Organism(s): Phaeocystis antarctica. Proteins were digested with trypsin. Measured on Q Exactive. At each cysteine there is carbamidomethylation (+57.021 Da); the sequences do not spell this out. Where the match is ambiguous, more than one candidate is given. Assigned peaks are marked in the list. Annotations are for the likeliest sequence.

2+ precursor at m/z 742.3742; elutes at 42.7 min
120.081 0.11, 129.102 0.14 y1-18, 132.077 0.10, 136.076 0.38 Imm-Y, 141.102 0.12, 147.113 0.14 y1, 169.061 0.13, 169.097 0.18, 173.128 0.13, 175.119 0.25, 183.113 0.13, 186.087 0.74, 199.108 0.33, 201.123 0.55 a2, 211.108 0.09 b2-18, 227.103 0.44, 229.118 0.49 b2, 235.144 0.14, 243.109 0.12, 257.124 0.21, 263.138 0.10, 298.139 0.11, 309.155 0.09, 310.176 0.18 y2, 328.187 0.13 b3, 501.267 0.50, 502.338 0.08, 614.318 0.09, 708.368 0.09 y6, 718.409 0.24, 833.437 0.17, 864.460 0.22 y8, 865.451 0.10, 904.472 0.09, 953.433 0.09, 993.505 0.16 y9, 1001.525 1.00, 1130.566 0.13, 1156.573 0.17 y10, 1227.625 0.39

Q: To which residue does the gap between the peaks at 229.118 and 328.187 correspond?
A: The gap comes to 99.069. The residue that fits is valine (V), residue mass 99.068.

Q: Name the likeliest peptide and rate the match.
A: {"EVVYEGVNNAVYK": "99%"}